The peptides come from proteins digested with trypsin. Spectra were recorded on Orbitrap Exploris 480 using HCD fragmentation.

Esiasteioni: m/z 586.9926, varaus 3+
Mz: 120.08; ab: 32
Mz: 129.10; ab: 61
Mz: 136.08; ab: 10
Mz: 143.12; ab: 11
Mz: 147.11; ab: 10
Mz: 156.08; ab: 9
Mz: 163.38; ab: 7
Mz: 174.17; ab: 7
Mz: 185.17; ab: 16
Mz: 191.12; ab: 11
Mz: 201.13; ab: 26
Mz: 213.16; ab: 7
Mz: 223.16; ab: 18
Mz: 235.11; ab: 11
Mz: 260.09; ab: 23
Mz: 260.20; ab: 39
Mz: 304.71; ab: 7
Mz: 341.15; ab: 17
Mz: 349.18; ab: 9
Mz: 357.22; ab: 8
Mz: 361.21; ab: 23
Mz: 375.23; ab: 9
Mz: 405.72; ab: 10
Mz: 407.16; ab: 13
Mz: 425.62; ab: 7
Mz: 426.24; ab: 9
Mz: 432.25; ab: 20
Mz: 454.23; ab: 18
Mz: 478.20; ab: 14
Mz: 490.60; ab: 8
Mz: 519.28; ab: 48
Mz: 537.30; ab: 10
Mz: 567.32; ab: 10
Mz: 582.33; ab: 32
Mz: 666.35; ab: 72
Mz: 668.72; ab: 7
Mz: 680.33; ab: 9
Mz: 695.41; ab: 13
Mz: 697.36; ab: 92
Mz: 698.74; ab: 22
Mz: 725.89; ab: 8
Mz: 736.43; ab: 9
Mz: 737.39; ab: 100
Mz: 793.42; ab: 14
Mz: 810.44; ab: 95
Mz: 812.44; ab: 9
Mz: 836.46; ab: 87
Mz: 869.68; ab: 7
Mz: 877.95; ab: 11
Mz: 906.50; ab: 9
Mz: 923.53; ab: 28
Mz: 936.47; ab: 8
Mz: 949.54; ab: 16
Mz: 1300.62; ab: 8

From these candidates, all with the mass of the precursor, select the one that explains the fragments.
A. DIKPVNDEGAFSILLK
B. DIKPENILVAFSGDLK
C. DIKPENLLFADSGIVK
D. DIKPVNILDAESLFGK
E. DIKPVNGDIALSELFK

B
Matching b and y ions: 3 for A, 15 for B, 9 for C, 2 for D and 3 for E.

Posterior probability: 99%
Assignments:
y7 737.39
b7 810.44
b6 697.36
y8 836.46
y6 666.35
y1-H2O 129.10
y5 519.28
y2 260.20
imm(F) 120.08
b8 923.53
a2 201.13
int SGD 260.09
y4 432.25
int PENI 454.23
int PEN 341.15
y9 949.54
int LV-CO 185.17
b7-NH3 793.42
int FSGD 407.16
int FS 235.11
y1 147.11
int PENIL 567.32
b7++ 405.72
y3 375.23
b6-NH3 680.33
b8-NH3 906.50
b6++ 349.18
b3 357.22
int LV 213.16